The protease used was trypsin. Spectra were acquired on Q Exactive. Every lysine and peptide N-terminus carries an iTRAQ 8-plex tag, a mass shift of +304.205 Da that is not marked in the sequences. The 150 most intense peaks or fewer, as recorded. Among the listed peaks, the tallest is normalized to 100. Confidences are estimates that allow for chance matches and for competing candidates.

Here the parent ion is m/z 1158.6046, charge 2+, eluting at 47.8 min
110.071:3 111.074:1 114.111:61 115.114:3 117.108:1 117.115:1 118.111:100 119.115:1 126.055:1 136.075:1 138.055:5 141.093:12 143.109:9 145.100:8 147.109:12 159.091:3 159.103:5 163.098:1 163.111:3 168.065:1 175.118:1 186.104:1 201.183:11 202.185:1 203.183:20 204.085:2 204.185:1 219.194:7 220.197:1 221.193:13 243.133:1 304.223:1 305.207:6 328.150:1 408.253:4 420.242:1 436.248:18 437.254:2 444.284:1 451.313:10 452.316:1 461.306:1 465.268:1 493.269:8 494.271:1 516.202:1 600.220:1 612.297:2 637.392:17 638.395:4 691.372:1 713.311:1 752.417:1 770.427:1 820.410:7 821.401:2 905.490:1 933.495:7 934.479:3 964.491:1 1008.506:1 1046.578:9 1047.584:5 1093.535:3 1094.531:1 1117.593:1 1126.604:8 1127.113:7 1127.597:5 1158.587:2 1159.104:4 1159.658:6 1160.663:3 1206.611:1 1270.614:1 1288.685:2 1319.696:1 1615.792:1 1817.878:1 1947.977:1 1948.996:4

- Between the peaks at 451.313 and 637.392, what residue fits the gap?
  The gap equals 186.079 and corresponds to tryptophan (W), which has a residue mass of 186.079.

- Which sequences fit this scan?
  1) MGPTELLIEM[+15.9949]EDWK - very strong

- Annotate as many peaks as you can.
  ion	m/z
reporter ion	114.111
reporter ion	115.114
reporter ion	117.108
reporter ion	117.115
reporter ion	118.111
reporter ion	119.115
imm. W	159.091
whole tag	305.207
int PTE	328.150
a1	408.253
b1	436.248
b1 13C	437.254
y1	451.313
y1 13C	452.316
a2	465.268
b2	493.269
b2 13C	494.271
y2	637.392
y2 13C	638.395
b4	691.372
y3	752.417
b5	820.410
b6	933.495
y5-CH4SO	964.491
b7	1046.578
b7 13C	1047.584
y6-CH4SO	1093.535
y6-CH4SO 13C	1094.531
precursor-CH4SO 2+	1126.604
precursor-CH4SO 2+ 13C	1127.113
y7-CH4SO	1206.611
y7	1270.614
b9	1288.685
y8-CH4SO	1319.696

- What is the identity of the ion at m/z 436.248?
  m/z 436.248 is identified as b1, representing the first residue (M), charge 1+.

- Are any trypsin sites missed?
  Count: 0.

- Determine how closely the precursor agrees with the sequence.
  Error in ppm: -2.4 (calculated m/z 1158.6074).

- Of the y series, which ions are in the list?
  y1, y2, y3 and y7.